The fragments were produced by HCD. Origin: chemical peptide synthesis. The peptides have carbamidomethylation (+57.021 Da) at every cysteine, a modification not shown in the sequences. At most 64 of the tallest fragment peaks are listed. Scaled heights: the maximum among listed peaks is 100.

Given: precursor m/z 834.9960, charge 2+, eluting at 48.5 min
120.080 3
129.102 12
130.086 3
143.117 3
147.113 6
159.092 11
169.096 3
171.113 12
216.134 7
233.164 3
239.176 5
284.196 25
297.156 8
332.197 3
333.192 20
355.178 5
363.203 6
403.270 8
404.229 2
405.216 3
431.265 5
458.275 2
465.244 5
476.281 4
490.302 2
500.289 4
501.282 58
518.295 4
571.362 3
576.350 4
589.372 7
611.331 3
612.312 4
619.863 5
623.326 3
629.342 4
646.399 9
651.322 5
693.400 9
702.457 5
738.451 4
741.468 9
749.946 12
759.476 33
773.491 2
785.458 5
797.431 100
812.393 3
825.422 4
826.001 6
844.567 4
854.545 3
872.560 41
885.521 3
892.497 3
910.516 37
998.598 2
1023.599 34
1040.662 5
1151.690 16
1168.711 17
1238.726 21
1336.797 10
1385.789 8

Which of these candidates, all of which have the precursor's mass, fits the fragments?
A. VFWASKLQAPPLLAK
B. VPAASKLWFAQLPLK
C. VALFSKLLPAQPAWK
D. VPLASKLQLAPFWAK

Option C.

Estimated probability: 99%
Ions assigned: {"120.080": "imm F", "129.102": "y1-18", "130.086": "y1-17", "143.117": "a2", "147.113": "y1", "159.092": "imm W", "169.096": "int(PA)", "171.113": "b2", "216.134": "int(SK)", "284.196": "b3", "297.156": "int(PAQ)", "332.197": "int(ALF)", "333.192": "y2", "355.178": "int(PAW)", "363.203": "int(FSK)", "403.270": "a4", "404.229": "y3", "431.265": "b4", "465.244": "int(PAQPA)", "490.302": "a5", "500.289": "b5-18", "501.282": "y4", "518.295": "b5", "576.350": "y10^2+", "612.312": "y5-17", "619.863": "y11^2+", "629.342": "y5", "651.322": "int(PAQPAW)", "693.400": "y12^2+", "741.468": "b7-18", "749.946": "y13^2+", "759.476": "b7", "785.458": "y14^2+", "797.431": "y7", "844.567": "a8", "854.545": "b8-18", "872.560": "b8", "910.516": "y8", "1023.599": "y9", "1151.690": "y10", "1168.711": "b11", "1238.726": "y11", "1336.797": "b13", "1385.789": "y12"}